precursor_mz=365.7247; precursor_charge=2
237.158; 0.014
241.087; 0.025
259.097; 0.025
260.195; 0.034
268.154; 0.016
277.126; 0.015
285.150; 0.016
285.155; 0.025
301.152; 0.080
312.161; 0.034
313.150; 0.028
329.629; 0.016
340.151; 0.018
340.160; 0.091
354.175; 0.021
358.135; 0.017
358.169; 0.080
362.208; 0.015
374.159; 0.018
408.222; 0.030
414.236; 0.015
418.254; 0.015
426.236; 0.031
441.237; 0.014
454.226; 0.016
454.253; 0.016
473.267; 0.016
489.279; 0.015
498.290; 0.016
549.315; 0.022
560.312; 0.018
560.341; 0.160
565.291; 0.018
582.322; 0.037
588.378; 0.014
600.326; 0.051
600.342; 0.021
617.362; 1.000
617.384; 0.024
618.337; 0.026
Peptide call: IGNSVLK
Match probability: 85%
Other candidates: another sequence or form, probability 15%
Chemical formula: C32H59N9O10
Theoretical neutral mass: 729.4385 Da
Error: -5.0 ppm
Intensity explained: 67%
Bonds covered: 4 of 6
Protein: Acetate--CoA ligase [ADP-forming] I (NEF87_001703, A0ABY6HPG9)
Protein's organism: Candidatus Lokiarchaeum
Measured neutral mass: 729.435 Da
Order taken from the database: S4-V5, L6-K7
Assignments: 260.20 y2, 285.16 b3, 301.15 internal-NSV, 354.18 b4-H2O, 358.17 internal-GNSV, 414.24 internal-NSVL, 454.23 b5-NH3, 560.34 y5, 600.34 y6-NH3, 617.36 y6

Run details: Taxonomy: Candidatus Lokiarchaeum ossiferum. The study asks which proteins interact with the archaeal actin homologue (Lokiactin) in the Asgard archaeon Candidatus Lokiarchaeum ossiferum, as part of work on actin-dependent protrusion dynamics and crawling motility. Formaldehyde-crosslinked enrichment cultures were lysed, and Lokiactin complexes were immunoprecipitated with an anti-Lokiactin antibody, with IgG beads as the negative control, in replicate pull-downs. Recorded for this sample: material: formaldehyde-crosslinked cell lysate; treatment: anti-Lokiactin antibody pull-down; extract: immunoprecipitation, on-bead digest. The digesting enzyme was trypsin. Analysis was carried out on timsTOF HT.